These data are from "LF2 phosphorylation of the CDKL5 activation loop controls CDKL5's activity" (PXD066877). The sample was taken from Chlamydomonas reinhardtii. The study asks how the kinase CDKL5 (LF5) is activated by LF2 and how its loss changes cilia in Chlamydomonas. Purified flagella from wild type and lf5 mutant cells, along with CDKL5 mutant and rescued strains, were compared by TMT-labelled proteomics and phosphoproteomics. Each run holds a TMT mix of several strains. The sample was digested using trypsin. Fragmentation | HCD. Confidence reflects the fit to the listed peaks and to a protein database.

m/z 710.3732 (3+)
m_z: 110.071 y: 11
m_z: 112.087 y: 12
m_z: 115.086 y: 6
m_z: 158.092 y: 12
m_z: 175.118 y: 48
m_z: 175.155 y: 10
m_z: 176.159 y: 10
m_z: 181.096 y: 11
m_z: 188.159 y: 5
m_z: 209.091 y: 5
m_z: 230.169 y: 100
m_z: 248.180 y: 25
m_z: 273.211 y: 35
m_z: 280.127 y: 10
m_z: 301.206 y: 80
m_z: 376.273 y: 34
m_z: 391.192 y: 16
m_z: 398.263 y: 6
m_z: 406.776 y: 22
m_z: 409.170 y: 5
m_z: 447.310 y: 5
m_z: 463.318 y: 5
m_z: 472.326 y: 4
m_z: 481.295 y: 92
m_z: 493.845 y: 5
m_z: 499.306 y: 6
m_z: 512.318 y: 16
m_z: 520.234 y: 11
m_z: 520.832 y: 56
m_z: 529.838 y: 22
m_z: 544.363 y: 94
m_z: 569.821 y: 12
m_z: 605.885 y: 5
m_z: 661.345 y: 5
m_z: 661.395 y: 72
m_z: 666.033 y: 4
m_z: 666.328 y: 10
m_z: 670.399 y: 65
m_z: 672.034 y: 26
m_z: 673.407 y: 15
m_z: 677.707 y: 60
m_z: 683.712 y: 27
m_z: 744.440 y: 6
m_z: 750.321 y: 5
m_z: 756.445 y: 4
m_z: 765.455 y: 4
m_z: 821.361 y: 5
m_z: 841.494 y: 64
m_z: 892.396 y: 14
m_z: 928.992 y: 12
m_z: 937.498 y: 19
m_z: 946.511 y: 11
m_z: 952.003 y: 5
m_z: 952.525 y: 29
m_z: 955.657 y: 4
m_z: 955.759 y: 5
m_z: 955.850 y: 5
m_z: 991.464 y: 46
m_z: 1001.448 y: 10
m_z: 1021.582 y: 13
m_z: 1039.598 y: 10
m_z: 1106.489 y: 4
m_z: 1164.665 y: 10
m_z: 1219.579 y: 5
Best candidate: (+229.16)-RK(+229.16)S(+79.97)LDVAATEESER
Match probability: 99%
Not ruled out: none found
Modifications: a TMT 6/10/11-plex tag on the N-terminus, a TMT 6/10/11-plex tag on K2 and phosphorylation on S3
Mass error: +2.2 ppm
Share of listed intensity explained: 32%
Protein: Protein kinase domain-containing protein (CHLRE_03g206650v5, A8IX78)
Protein's organism: Chlamydomonas reinhardtii
Measured neutral mass: 2128.098 Da
Stretches of unproven order: R1-S3, T9-E10, S12-E13
Ion assignments: 112.09 imm. R-NH3, 158.09 y1-NH3, 175.12 y1, 230.17 intact tag, 391.19 y3, 406.78 b3-H3PO4++, 463.32 b4-H3PO4++, 520.23 y4, 520.83 b5-H3PO4++, 569.82 b5++, 605.89 b7-H3PO4++, 677.71 prec-H3PO4+++, 750.32 y6, 756.45 b10-H3PO4++, 821.36 y7, 892.40 y8, 991.46 y9, 1106.49 y10, 1219.58 y11